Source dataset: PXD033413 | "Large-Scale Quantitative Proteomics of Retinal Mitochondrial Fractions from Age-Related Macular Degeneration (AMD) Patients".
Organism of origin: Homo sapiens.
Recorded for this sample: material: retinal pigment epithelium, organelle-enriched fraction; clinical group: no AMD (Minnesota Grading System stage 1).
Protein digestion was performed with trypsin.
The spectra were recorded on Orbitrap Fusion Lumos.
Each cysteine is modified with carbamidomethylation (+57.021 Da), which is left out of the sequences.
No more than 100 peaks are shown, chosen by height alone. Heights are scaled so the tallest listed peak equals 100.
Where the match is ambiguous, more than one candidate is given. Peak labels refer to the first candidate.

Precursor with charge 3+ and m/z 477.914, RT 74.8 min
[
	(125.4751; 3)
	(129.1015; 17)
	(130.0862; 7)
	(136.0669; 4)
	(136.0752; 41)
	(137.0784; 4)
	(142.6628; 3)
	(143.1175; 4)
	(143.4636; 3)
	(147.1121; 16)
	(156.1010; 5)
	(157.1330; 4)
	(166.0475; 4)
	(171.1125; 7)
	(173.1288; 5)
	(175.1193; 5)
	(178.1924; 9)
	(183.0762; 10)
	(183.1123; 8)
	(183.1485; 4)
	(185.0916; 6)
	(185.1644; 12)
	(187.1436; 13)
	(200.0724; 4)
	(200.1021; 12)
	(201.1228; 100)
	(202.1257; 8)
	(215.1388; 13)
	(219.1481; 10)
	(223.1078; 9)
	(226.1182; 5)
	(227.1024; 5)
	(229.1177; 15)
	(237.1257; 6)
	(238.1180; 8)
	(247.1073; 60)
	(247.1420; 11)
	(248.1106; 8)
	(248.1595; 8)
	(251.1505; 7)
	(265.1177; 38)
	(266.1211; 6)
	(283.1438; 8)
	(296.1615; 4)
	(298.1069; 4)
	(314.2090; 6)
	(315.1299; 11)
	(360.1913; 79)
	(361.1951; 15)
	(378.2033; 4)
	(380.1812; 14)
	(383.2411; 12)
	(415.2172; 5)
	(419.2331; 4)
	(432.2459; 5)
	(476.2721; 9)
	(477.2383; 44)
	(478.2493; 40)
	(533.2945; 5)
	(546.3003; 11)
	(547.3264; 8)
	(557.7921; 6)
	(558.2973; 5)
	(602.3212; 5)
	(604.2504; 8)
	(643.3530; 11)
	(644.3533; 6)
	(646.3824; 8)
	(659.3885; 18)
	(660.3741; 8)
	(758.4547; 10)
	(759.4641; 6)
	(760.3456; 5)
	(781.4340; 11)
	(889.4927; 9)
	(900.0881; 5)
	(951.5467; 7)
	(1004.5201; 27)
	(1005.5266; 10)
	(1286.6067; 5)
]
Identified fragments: 147.1121 y1 | 383.2411 y3 | 546.3003 y4 | 659.3885 y5 | 758.4547 y6 | 889.4927 y7 | 1004.5201 y8 | 602.3212 y10^2 | 229.1177 b2 | 129.1015 y1-H2O | 130.0862 y1-NH3 | 557.7921 y9-H2O^2 | 201.1228 a2 | 315.1299 int AQD | 136.0752 Imm-Y | 137.0784 Imm-Y iso1 | 202.1257 a2 iso1 | 558.2973 y9-H2O^2 iso1 | 759.4641 y6 iso1 | 1005.5266 y8 iso1
Likeliest peptide: DIAQDMVLYHVK - 99%
Mods: none
Formula: C64H102N16O19S
Calculated mass: 1430.7228 Da
Intensity explained: 34%
Cleavages seen: 8 of 11
Protein match: Rod cGMP-specific 3',5'-cyclic phosphodiesterase subunit beta (PDE6B, P35913)
Neutral mass: 1430.720 Da